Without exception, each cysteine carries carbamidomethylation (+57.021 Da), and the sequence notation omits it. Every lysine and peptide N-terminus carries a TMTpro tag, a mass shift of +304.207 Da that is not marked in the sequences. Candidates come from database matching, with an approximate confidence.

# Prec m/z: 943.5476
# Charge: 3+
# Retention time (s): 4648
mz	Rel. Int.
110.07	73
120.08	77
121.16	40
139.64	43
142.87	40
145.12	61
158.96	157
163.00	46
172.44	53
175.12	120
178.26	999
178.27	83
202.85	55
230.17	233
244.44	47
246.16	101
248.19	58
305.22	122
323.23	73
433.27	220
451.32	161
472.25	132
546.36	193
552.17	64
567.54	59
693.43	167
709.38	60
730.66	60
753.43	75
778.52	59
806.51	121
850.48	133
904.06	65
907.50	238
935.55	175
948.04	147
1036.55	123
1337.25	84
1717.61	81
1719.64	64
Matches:
1. QLFLEPSQKLEGPPALPEAR (prob. 99%)
Modified residues: only the fixed ones; Elemental formula: C117[13C]14H212N28[15N]4O36; Calculated monoisotopic mass: 2827.6093 Da; Explained intensity: 41%; Residues whose order the peaks leave open: P6-L10, P14-L16, P17-E18
Peak annotations: y1 (175.12); y2 (246.16); y4 (472.25); y7 (753.43); y8 (850.48); y9 (907.50); y10 (1036.55); b1 (433.27); b2 (546.36); b3 (693.43); b4 (806.51); b5 (935.55); a4 (778.52); Imm-F (120.08); cleaved tag (305.22)

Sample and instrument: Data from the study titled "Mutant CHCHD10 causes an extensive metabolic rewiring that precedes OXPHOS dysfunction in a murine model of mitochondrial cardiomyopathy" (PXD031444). The sample originates from Mus musculus. Cleaved with trypsin. Mass spectrometer: Orbitrap Fusion Lumos. Fragmentation method: HCD.